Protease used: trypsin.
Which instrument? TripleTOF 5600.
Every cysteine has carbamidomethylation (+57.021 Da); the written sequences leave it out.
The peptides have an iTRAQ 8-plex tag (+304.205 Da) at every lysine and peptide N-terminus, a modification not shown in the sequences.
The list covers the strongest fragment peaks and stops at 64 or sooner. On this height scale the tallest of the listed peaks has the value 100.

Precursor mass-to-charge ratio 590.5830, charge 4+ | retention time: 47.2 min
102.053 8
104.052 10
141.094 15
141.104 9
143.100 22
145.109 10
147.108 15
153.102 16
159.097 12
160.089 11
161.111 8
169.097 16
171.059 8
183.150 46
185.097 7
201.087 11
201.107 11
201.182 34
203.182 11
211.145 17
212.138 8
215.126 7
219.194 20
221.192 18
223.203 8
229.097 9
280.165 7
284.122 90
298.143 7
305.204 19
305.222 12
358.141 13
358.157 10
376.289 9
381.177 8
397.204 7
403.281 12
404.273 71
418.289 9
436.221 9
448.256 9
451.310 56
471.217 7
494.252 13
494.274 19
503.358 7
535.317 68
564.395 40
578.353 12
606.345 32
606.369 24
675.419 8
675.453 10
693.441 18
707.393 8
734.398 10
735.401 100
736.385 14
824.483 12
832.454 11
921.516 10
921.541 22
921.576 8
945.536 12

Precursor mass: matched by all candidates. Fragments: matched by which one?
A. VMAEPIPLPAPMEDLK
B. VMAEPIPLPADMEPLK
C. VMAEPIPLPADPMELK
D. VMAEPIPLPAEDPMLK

Selected: C, VMAEPIPLPADPMELK. Matching b and y ions: 8 for A, 9 for B, 11 for C and 8 for D.

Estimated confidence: 99%
Fragment annotation: 451.310 [y1] | 564.395 [y2] | 693.441 [y3] | 824.483 [y4] | 921.541 [y5] | 404.273 [b1] | 535.317 [b2] | 606.369 [b3] | 735.401 [b4] | 832.454 [b5] | 945.536 [b6] | 376.289 [a1] | 578.353 [a3] | 284.122 [int PAD] | 358.141 [int PME] | 381.177 [int PADP] | 397.204 [int LPAD] | 102.053 [imm(E)] | 104.052 [imm(M)]